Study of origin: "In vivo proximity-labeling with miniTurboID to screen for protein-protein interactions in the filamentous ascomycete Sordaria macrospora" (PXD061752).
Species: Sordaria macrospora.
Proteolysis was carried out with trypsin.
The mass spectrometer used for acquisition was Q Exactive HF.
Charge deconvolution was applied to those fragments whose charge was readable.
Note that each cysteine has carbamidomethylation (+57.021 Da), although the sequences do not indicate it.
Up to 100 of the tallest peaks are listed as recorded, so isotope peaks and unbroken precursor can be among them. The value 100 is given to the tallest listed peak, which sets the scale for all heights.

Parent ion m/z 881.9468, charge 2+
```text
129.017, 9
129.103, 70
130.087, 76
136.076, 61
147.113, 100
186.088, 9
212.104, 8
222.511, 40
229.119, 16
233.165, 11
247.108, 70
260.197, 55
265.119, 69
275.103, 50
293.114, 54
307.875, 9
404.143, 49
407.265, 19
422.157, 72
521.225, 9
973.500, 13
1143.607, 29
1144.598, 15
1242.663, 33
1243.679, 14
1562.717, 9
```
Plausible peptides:
1. EYEVVGLSTNIEFLK with a sodium ion in place of a proton (+21.982 Da); the site is not settled [90%]
Protein's organism: Sordaria macrospora
Measured neutral mass: 1761.879 Da
Fragment matches: [(129.103, "y1-H2O"), (130.087, "y1-NH3"), (136.076, "imm Y"), (147.113, "y1"), (229.119, "int(EV)"), (260.197, "y2"), (265.119, "a2"), (275.103, "b2-H2O"), (293.114, "b2"), (404.143, "b3-H2O"), (407.265, "y3"), (422.157, "b3"), (521.225, "b4"), (973.500, "y8"), (1143.607, "y10"), (1242.663, "y11")]